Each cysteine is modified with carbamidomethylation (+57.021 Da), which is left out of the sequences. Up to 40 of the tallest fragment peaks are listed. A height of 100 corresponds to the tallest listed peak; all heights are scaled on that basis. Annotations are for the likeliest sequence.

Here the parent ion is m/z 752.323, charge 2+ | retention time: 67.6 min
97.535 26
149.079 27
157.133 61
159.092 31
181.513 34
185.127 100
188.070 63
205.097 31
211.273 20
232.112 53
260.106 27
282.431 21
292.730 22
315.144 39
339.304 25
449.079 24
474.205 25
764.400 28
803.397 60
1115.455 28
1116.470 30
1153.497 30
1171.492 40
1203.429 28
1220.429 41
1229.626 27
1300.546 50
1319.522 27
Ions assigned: {"205.097": "y1+ +W", "1220.429": "y9+", "1319.522": "y10+ +V", "185.127": "b2+ +IA", "764.400": "b7+", "1171.492": "b10+ +CCS", "315.144": "y2-H2O+", "1203.429": "y9-NH3+", "1153.497": "b10-H2O+", "157.133": "a2+", "159.092": "Imm-W"}
Leading candidate: IAVDEVHCCSQW [90%]
Molecular formula: C63H94N18O21S2 | Calculated monoisotopic mass: 1502.6282 Da | Intensity explained: 45% | Backbone bonds with an ion: 5 of 11 | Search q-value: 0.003 | Specificity: one end was not made by the enzyme

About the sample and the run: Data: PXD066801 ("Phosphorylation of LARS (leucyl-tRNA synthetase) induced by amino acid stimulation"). Biological source: Homo sapiens. Experimental condition: strain: HEK293T; material: cells; genotype: overexpression of FLAG-tagged LARS; extract: anti-FLAG affinity purification, in-gel digest of LARS band. Proteins were proteolysed with trypsin. Acquisition was done on Orbitrap Eclipse.